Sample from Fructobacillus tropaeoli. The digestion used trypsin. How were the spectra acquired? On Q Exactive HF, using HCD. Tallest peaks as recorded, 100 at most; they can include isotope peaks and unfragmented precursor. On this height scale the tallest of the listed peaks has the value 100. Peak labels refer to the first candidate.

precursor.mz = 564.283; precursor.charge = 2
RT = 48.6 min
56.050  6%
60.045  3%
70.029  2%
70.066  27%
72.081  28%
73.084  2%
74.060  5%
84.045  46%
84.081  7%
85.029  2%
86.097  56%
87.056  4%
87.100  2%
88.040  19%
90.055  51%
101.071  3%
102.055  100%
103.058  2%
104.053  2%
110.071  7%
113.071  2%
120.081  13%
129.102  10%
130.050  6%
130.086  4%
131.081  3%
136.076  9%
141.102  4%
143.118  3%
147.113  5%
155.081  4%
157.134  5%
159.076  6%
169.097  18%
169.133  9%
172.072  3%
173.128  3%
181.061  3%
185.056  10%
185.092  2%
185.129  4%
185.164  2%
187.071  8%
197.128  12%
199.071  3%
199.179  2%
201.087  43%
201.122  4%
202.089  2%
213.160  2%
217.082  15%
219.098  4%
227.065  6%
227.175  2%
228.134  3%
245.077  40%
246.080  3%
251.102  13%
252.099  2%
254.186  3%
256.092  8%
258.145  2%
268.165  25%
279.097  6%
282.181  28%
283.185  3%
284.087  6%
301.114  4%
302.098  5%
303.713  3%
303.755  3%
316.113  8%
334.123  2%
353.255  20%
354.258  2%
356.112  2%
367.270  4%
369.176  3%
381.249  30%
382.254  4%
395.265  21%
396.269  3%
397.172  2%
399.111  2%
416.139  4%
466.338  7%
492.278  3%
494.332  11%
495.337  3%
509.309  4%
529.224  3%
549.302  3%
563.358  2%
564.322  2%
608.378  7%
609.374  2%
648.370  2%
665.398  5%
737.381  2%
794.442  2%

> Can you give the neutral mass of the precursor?
The calculation (m/z − 1.00728) × 2 returns 1126.551 Da.

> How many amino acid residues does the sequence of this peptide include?
11 residues in total.

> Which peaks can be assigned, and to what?
- 90.055: y1 +A
- 219.098: y2 +E
- 334.123: y3 +D
- 197.128: b2 +VP
- 268.165: b3 +A
- 381.249: b4 +I
- 494.332: b5 +L
- 608.378: b6 +N
- 665.398: b7 +G
- 794.442: b8 +E
- 201.087: y2-H2O
- 316.113: y3-H2O
- 648.370: b7-NH3
- 169.133: a2
- 353.255: a4
- 466.338: a5
- 282.181: PAI internal
- 284.087: GED-H2O internal
- 301.114: NGE internal
- 302.098: GED internal
- 395.265: PAIL internal
- 416.139: NGED internal
- 509.309: PAILN internal
- 70.066: immonium P
- 72.081: immonium V
- 84.045: immonium E-H2O
- 86.097: immonium L/I
- 87.056: immonium N
- 88.040: immonium D
- 102.055: immonium E
- 73.084: immonium V M+1
- 87.100: immonium L/I M+1
- 103.058: immonium E M+1
- 202.089: y2-H2O M+1
- 283.185: PAI internal M+1
- 354.258: a4 M+1
- 382.254: b4 M+1
- 396.269: PAIL internal M+1
- 495.337: b5 M+1

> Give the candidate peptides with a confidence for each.
VPAILNGEDEA
Estimated probability: 0.99
Close rivals: none close